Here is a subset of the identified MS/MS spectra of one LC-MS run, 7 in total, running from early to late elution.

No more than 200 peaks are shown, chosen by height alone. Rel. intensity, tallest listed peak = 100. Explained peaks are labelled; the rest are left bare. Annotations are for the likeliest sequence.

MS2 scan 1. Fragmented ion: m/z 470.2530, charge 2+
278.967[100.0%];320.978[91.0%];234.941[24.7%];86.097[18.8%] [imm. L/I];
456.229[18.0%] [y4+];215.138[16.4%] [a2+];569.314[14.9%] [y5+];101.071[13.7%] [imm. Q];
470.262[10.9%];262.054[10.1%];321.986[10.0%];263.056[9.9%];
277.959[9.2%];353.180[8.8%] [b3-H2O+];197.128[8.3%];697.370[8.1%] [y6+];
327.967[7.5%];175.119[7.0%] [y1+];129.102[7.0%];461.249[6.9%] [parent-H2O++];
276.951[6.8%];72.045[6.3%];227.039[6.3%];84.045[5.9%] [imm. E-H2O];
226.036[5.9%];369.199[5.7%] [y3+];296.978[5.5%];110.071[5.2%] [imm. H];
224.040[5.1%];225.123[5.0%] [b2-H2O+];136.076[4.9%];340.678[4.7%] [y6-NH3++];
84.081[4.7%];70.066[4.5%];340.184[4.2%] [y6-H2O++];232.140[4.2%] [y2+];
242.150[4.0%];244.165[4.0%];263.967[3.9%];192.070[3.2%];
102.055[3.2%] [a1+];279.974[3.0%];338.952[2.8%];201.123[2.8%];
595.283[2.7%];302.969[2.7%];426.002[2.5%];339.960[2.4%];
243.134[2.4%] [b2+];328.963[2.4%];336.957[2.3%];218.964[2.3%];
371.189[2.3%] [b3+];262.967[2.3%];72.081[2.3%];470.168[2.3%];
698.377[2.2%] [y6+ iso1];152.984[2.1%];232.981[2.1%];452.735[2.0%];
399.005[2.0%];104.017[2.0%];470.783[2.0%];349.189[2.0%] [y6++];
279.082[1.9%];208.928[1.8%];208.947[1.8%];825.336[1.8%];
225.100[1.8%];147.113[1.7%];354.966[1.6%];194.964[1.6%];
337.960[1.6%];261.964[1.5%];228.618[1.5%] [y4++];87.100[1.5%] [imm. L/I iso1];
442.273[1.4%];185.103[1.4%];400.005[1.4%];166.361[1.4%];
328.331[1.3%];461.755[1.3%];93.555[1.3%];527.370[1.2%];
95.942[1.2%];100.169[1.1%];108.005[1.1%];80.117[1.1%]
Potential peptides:
  ELQLSHGR 0.99
Mods: none | Chemical formula: C39H66N14O13 | Theoretical neutral mass: 938.4934 Da | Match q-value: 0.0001 | Precursor neutral mass: 938.491 Da

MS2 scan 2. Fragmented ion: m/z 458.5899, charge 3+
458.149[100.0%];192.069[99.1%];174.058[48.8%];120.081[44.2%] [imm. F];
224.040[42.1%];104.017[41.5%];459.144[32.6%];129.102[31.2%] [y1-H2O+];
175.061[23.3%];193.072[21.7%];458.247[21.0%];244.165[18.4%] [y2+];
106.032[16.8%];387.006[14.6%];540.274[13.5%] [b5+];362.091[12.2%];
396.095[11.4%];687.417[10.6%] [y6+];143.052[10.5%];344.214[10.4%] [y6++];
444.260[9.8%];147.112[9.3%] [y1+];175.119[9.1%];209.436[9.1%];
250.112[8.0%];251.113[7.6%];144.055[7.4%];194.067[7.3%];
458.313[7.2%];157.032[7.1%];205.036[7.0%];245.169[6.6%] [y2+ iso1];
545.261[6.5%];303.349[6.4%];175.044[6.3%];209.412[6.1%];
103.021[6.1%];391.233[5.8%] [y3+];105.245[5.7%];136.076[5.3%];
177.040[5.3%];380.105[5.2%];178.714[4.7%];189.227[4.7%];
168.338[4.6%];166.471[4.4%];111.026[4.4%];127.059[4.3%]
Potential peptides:
  KPANEFPAKFPK 0.90
Mods: none | Chemical formula: C66H100N16O16 | Theoretical neutral mass: 1372.7503 Da | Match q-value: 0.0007 | Precursor neutral mass: 1372.748 Da

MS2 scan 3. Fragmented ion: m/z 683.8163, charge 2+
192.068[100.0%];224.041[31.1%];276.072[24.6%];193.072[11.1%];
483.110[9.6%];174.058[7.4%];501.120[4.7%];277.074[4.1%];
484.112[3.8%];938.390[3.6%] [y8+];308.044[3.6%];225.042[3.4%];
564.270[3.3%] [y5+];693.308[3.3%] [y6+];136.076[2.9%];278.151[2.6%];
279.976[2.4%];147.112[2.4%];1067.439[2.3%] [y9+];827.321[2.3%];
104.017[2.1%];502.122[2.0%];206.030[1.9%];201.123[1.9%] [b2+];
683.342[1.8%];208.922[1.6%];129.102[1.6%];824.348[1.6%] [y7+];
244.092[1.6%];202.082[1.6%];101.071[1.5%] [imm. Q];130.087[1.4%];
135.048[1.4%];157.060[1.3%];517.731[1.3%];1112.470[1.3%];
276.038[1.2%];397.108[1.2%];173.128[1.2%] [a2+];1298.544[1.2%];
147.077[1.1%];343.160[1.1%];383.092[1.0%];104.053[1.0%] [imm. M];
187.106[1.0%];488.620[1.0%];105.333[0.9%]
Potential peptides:
  LSVENMESSSQR 0.90
Mods: none | Chemical formula: C53H91N17O23S | Theoretical neutral mass: 1365.6194 Da | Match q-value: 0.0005 | Precursor neutral mass: 1365.618 Da

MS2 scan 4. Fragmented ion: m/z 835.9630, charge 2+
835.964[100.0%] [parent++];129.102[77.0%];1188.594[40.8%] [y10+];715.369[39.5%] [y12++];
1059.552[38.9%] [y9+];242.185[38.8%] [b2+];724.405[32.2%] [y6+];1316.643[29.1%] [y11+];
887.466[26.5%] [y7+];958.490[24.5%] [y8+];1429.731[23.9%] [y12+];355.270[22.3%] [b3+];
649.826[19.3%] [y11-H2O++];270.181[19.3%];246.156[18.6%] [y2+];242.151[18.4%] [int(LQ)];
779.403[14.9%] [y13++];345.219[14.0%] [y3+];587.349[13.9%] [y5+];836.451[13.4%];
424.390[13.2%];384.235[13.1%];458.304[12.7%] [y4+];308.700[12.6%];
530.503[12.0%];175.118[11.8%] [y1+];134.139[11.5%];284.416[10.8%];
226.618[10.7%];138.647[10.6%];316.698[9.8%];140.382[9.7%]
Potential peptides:
  LKLQETAYHELVAR 0.99
Mods: none | Chemical formula: C75H123N21O22 | Theoretical neutral mass: 1669.9152 Da | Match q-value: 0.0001 | Precursor neutral mass: 1669.911 Da

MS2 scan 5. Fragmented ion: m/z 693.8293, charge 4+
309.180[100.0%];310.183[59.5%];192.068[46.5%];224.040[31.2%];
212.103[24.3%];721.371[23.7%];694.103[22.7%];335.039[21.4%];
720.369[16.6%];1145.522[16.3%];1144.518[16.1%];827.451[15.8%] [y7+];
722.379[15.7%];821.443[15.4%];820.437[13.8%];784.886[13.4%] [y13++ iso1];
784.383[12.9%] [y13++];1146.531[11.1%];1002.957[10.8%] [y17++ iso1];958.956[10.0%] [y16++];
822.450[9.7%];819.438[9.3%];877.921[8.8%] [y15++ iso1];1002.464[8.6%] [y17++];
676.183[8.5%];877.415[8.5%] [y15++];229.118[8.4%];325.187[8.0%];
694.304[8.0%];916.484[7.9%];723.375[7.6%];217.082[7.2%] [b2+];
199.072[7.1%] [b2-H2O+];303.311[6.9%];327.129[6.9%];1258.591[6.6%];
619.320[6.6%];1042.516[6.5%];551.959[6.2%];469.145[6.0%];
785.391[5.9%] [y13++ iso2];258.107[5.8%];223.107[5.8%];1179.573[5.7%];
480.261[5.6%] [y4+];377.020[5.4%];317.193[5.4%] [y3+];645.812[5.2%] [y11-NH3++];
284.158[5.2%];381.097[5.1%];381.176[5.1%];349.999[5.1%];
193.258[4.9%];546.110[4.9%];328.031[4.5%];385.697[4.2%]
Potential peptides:
  ESLDPNISYGEPYQHNTPLHYAAR 0.90
Mods: none | Chemical formula: C123H178N34O40 | Theoretical neutral mass: 2771.2940 Da | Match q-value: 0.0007 | Precursor neutral mass: 2771.288 Da

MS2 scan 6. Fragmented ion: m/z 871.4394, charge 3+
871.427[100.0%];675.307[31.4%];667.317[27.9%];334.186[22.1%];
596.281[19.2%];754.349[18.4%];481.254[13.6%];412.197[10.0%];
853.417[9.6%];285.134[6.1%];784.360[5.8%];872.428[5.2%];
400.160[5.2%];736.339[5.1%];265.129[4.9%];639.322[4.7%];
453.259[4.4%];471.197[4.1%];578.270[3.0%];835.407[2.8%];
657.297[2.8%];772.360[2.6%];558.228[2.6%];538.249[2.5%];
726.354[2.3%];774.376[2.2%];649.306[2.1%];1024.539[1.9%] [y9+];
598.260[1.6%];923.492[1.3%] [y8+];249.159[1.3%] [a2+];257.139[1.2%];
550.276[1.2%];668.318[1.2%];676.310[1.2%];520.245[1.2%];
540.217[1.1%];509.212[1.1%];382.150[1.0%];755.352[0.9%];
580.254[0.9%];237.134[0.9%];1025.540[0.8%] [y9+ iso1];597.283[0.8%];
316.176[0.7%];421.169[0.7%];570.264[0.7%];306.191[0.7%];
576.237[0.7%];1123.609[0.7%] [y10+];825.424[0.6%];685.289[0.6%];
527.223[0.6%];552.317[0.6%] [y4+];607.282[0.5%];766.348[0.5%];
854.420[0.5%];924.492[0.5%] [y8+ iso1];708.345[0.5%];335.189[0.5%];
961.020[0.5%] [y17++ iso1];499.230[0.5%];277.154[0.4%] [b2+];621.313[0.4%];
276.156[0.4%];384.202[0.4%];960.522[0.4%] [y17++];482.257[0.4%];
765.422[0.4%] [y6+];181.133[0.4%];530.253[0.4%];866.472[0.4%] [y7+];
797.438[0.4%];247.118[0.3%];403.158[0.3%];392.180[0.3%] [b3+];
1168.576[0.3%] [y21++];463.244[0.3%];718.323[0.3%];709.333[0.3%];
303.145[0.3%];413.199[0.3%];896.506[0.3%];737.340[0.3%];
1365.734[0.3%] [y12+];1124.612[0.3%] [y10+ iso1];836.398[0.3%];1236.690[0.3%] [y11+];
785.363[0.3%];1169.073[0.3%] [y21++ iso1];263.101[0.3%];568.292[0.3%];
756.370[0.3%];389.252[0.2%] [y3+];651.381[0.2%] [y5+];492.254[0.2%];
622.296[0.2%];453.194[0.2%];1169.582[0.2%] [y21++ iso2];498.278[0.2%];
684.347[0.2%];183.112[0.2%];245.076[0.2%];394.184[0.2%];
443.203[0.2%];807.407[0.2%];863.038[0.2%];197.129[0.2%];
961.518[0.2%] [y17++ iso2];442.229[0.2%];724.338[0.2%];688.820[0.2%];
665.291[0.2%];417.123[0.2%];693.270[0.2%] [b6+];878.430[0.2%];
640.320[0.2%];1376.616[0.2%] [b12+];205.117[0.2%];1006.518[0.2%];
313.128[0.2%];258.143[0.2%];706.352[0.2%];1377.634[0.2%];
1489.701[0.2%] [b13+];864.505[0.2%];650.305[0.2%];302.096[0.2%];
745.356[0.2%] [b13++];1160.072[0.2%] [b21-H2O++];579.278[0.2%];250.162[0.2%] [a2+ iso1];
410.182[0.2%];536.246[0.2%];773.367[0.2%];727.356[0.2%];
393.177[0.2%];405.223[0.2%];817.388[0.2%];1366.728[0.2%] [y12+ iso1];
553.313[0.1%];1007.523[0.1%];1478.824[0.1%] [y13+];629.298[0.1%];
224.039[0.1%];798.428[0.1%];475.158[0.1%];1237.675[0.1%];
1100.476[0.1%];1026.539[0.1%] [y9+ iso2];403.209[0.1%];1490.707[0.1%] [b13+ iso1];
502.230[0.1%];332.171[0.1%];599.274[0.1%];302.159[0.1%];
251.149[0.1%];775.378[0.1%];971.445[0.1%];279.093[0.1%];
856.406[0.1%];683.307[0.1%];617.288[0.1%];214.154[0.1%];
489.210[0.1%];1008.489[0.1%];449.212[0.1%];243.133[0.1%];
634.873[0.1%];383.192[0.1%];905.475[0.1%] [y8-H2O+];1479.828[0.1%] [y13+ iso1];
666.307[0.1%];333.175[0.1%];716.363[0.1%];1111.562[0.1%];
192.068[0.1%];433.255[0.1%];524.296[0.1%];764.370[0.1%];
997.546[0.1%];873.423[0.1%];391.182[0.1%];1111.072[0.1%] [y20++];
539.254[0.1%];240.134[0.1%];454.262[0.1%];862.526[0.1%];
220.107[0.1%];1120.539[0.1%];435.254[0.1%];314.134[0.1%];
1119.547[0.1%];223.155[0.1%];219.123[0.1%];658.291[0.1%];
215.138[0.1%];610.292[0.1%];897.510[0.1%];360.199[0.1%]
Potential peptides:
  LYDEGDPSEKLELVTGTNVYITR 0.90
Mods: none | Chemical formula: C115H182N28O41 | Theoretical neutral mass: 2611.3017 Da | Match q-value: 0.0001 | Precursor neutral mass: 2611.296 Da

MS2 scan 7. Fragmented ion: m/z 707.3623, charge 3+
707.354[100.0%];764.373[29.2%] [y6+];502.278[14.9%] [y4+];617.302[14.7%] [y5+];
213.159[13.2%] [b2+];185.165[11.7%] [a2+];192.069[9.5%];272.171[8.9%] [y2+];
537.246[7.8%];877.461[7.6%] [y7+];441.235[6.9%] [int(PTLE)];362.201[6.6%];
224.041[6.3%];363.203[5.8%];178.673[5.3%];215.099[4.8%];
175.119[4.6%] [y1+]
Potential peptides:
  VLYPTLEPDGSALFDMVPR 0.90
Mods: none | Chemical formula: C97H150N22O29S | Theoretical neutral mass: 2119.0660 Da | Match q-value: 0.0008 | Precursor neutral mass: 2119.065 Da

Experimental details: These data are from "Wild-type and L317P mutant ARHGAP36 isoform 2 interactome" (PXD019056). This sample is of Mus musculus origin. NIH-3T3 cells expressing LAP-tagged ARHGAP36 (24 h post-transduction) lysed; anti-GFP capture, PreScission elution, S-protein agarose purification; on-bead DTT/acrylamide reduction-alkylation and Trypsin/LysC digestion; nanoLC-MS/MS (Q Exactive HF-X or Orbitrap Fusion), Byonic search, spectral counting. Experimental condition: strain: NIH-3T3; material: fibroblast cells; treatment: retroviral transduction of ARHGAP36-LAP; time: 24 hours after transduction; medium: DMEM with 10% calf serum; extract: LAP tandem affinity purification (anti-GFP and S-protein beads), on-bead digest. Protease for the digest: trypsin.